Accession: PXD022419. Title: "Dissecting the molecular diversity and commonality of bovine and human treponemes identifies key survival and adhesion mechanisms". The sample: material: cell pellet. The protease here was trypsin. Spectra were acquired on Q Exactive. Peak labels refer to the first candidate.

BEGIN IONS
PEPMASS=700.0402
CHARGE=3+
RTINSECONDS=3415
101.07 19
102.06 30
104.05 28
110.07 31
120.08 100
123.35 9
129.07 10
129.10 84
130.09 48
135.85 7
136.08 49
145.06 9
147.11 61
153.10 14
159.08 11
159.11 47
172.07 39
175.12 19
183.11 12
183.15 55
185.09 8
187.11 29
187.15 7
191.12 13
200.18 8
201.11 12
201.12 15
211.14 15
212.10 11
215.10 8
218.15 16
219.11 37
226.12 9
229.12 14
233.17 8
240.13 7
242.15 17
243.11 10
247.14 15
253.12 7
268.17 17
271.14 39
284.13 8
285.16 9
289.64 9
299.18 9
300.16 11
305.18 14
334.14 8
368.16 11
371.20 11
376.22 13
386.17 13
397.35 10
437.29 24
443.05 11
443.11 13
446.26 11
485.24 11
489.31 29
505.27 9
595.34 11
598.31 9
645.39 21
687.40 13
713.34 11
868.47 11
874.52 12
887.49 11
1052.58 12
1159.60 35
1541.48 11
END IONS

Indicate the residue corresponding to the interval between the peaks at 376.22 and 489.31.
The step is 113.09; leucine or isoleucine (L/I) has residue mass 113.08 and matches it.

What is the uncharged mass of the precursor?
Neutral mass: 2097.099 Da; formula: (m/z − 1.00728) × 3.

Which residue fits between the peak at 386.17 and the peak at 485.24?
They sit 99.07 apart, and that matches valine (V) (residue mass 99.07).

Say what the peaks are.
y1 (147.11), y2 (218.15), y3 (305.18), y4 (376.22), y5 (489.31), y7 (645.39), y9 (887.49), y13 (1159.60), b2 (172.07), b3 (271.14), b4 (386.17), b5 (485.24), b6 (598.31), y1-18 (129.10), y1-17 (130.09), y2-17 (201.12), b4-18 (368.16), internal GAN (243.11), internal QGV (285.16), imm(Q) (101.07), imm(M) (104.05)

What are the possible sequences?
NGVDVIMPISGGANQGVIASAK - 99%

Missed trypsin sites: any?
None.

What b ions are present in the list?
b2, b3, b4, b5 and b6.